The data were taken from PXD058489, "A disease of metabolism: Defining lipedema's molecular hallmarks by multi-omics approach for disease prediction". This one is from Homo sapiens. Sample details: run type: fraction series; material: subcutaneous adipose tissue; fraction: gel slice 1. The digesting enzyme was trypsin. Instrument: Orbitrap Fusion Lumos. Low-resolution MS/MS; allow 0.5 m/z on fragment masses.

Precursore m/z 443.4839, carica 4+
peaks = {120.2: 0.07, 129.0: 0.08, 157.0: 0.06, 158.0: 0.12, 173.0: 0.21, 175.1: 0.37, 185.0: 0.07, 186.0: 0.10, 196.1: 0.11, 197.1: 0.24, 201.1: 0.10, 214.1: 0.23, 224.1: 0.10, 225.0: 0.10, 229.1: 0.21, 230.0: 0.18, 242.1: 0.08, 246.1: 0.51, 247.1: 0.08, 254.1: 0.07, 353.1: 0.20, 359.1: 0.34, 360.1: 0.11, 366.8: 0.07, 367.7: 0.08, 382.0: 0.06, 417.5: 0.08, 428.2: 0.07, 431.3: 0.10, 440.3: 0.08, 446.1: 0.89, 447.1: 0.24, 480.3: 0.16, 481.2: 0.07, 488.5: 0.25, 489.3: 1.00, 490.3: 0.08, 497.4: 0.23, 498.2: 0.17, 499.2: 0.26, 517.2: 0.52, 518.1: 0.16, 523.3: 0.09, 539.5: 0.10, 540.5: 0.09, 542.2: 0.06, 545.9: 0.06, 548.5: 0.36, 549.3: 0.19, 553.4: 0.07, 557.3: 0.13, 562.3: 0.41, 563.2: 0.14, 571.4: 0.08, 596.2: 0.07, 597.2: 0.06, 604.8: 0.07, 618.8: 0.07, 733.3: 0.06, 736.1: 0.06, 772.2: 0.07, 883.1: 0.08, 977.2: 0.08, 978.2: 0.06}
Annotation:
y1-H2O 157.0
y1-NH3 158.0
y1 175.1
a2 214.1
b2-H2O or y4^2+ 224.1
b2-NH3 225.0
y2-NH3 229.1
b2 242.1
y2 246.1
b3-NH3 353.1
y3 359.1
y3 isotope 360.1
y4-H2O 428.2
b7-H2O^2+ 431.3
b7^2+ 440.3
y4 446.1
y4 isotope 447.1
b4-H2O 480.3
y5-H2O 499.2
y5 517.2
y5 isotope 518.1
y14^3+ 548.5
b9-H2O^2+ 562.3
b5-NH3 596.2
b10-H2O^2+ 618.8
b6-NH3 733.3
Potential peptides:
#1 QLQKDHEDFLASLAR: 0.99
Modifications: none
Chemical formula: C77H123N23O25
Cleavages seen: 8 of 14
Taxon: Homo sapiens
Order not shown by the fragments: Q3-E7, D8-L10